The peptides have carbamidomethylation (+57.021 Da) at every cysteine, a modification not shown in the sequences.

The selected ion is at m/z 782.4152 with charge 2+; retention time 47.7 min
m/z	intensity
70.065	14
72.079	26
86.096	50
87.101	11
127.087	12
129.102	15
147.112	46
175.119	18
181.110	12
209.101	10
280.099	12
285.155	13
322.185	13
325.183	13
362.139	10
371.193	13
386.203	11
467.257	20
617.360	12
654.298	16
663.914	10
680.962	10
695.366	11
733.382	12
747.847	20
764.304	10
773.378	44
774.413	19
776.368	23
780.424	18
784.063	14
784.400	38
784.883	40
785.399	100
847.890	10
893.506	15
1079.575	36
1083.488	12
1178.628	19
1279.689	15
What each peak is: 86.096 is Imm-L/I, 1079.575 is y9, 72.079 is Imm-V, 467.257 is b5-H2O, 175.119 is y1, 780.424 is y6, 129.102 is a2, 1279.689 is y11, 893.506 is y7, 285.155 is b3, 617.360 is y5, 695.366 is y12-H2O(2+), 386.203 is b4, 87.101 is Imm-L/I isotope
Match: VGQTVDAIYTEVLR (confidence 0.99)
Elemental formula: C69H114N18O23
Precursor mass error: -9.3 ppm
Cleavages seen: 7 of 13
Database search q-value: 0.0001

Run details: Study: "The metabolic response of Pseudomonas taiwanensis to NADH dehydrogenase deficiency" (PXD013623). The sample under study is from Pseudomonas taiwanensis. Cells sampled at OD600 0.5, 2.5 and after glucose depletion; proteins extracted from biomass and prepared for shotgun proteomics by a published protocol; LC-MS on an Agilent 6550 iFunnel Q-TOF. The enzyme used for digestion was trypsin. Data were collected on 6550 iFunnel Q-TOF LC/MS.